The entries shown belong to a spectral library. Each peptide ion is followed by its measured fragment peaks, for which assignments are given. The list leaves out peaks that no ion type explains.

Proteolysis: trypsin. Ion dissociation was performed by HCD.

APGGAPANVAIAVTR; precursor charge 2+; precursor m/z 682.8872
* 127.087, 10 [internal PG-CO]
* 141.103, 226 [a2]
* 155.083, 53 [internal PG]
* 158.093, 17 [y1-NH3]
* 169.098, 138 [b2]
* 175.120, 54 [y1]
* 186.087, 17 [internal AN]
* 208.109, 18 [b3-H2O]
* 212.104, 164 [internal PGG]
* 226.121, 34 [b3]
* 255.146, 166 [a4]
* 259.140, 18 [y2-NH3]
* 276.168, 26 [y2]
* 283.141, 451 [b4]
* 326.184, 252 [a5]
* 336.167, 12 [b5-H2O]
* 354.177, 210 [b5]
* 375.236, 26 [y3]
* 380.194, 21 [internal PGGAP]
* 382.209, 29 [internal PANV]
* 423.234, 11 [a6]
* 446.275, 74 [y4]
* 451.231, 20 [b6]
* 453.246, 41 [internal PANVA]
* 506.302, 84 [y10++]
* 541.823, 13 [y11++]
* 559.359, 62 [y5]
* 566.336, 24 [internal PANVAI]
* 630.396, 187 [y6]
* 647.372, 89 [y14++]
* 718.352, 13 [b9-NH3]
* 729.463, 70 [y7]
* 843.509, 117 [y8]
* 914.545, 93 [y9]
* 993.588, 13 [y10-H2O]
* 994.569, 26 [y10-NH3]
* 1011.598, 1000 [y10]
* 1082.633, 57 [y11]
* 1139.668, 67 [y12]
* 1196.678, 256 [y13]
How sure: 0.99

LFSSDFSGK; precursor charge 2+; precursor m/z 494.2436
* 120.081, 1000 [immonium F]
* 129.103, 500 [y1-H2O]
* 130.087, 163 [y1-NH3]
* 147.114, 265 [y1]
* 186.124, 48 [y2-H2O]
* 204.135, 115 [y2]
* 233.166, 417 [a2]
* 261.161, 113 [b2]
* 290.099, 53 [internal SSD]
* 291.168, 159 [y3]
* 438.237, 106 [y4]
* 553.265, 49 [y5]
* 640.295, 70 [y6]
* 727.328, 349 [y7]
* 874.395, 123 [y8]
How sure: 0.99